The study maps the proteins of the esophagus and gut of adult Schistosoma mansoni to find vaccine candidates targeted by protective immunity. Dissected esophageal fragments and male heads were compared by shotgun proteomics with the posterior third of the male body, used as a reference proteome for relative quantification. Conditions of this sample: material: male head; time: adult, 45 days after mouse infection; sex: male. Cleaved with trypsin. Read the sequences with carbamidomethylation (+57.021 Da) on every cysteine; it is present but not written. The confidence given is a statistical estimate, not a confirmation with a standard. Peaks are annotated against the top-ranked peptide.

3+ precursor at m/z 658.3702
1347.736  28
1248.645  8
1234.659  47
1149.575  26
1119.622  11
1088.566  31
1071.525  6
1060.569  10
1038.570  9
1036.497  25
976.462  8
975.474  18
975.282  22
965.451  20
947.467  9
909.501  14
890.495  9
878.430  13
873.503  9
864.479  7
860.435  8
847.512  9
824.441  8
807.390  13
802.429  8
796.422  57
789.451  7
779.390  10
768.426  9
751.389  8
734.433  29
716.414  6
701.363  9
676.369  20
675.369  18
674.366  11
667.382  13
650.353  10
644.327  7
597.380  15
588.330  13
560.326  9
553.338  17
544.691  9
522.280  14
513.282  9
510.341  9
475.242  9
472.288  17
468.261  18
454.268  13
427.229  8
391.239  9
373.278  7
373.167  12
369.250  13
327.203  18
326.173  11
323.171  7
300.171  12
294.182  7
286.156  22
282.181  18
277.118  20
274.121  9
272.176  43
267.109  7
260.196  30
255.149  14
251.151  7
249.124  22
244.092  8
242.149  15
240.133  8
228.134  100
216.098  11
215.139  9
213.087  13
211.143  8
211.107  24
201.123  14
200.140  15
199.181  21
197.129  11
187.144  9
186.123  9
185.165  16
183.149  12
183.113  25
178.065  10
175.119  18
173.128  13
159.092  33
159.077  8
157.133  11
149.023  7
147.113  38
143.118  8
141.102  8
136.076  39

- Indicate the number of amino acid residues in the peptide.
  Length: 17 residues.

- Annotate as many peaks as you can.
  - y1, 147.113
- imm(W), 159.092
- y3++, 187.144
- a2, 200.140
- b2-NH3, 211.107
- b2, 228.134
- y2, 260.196
- b3, 327.203
- y3, 373.278
- int(IHSH), 475.242
- y4, 510.341
- b4, 513.282
- y10++, 560.326
- y5, 597.380
- y12++, 674.366
- y6-H2O, 716.414
- y6, 734.433
- y7, 847.512
- y15-H2O++, 864.479
- y15++, 873.503
- y10, 1119.622
- y11, 1234.659
- y12, 1347.736

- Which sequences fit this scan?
  LNVWILDGNTIHSHLLK, 99%